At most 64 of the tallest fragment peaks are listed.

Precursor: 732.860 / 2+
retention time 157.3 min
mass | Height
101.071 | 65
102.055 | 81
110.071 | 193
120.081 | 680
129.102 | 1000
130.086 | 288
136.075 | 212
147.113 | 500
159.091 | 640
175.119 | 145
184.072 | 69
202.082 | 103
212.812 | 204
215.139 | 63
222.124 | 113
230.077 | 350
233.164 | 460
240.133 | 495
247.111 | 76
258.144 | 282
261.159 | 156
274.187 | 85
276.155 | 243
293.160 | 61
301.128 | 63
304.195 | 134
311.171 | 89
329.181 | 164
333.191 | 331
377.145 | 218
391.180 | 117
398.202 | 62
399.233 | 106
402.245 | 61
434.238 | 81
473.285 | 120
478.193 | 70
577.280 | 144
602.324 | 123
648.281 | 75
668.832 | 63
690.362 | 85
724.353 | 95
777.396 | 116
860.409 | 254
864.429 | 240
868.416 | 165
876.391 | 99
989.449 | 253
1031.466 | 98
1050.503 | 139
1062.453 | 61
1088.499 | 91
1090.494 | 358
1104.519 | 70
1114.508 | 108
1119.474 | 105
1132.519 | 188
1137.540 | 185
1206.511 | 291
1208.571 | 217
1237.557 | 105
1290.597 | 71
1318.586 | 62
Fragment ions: 129.102 y1-H2O; 159.091 imm. W; 147.113 y1; 333.191 y2; 130.086 y1-NH3; 136.075 imm. Y; 1132.519 b9; 868.416 b7; 1114.508 b9-H2O; 399.233 b3; 1031.466 b8; 724.353 parent-NH3++; 102.055 a1; 434.238 y3; 1290.597 a10; 1104.519 a9; 215.139 a2; 1318.586 b10
Suggested sequence: ELRPNEEYTWK
Confidence: confident, 99%
Formula: C66H97N17O21
Matched intensity: 35%
Cleavages seen: 5 of 10
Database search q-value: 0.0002
From protein: NADH dehydrogenase [ubiquinone] 1 beta subcomplex subunit 1 (NDUFB1, F6SKH1)
Taxon: Callithrix jacchus
Looks chimeric with: NDFTEEEEAQVR (2+, m/z 733.83): 175.119 y1; 230.077 b2; 274.187 y2; 377.145 b3; 402.245 y3; 478.193 b4; 602.324 y5; 860.409 y7; 989.449 y8; 1090.494 y9; 1237.557 y10

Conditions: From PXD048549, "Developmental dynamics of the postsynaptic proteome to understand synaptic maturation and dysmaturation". Organisms in this study: Callithrix jacchus and Mus musculus. The enzyme used for digestion was trypsin. The instrument in this experiment was Q Exactive HF-X; ions were fragmented by HCD.